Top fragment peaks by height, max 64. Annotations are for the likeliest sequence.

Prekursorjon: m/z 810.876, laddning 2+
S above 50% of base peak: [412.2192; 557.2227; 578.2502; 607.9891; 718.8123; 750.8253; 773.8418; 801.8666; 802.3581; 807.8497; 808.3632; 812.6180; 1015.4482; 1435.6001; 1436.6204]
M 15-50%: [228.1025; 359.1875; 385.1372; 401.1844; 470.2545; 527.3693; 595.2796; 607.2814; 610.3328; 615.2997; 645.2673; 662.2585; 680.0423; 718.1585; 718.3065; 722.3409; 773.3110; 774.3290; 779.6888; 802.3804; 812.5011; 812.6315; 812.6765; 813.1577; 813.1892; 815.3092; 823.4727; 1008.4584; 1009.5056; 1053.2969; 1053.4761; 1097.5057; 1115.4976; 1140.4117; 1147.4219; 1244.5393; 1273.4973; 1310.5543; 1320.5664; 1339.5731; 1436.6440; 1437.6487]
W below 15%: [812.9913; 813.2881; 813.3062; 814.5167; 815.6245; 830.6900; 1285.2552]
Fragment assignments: 359.1875 y3-H2O; 412.2192 b3; 595.2796 b5-H2O; 607.2814 y5; 718.3065 y13^2+; 801.8666 p-H2O^2+; 802.3581 p-NH3^2+; 808.3632 y7; 1008.4584 y9; 1097.5057 b10-H2O; 1115.4976 b10; 1244.5393 b11; 1320.5664 y12-H2O; 1435.6001 y13
Possible peptides:
1. [Carbamidomethyl]-KPENSAESNTEETK (fair)
2. K[Carbamidomethyl]PENSAESNTEETK (speculative)
The peaks do not settle the modification site.
Source protein: Protein SAAL1 (SAAL1, Q96ER3)
Location: 369-382
Species: Homo sapiens

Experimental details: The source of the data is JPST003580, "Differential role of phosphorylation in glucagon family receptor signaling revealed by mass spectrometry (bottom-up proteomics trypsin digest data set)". The origin of the sample is Homo sapiens. Conditions of this sample: strain: FreeStyle 293-F; material: cells; treatment: vehicle (DMSO); time: 10 min. The protease here was trypsin.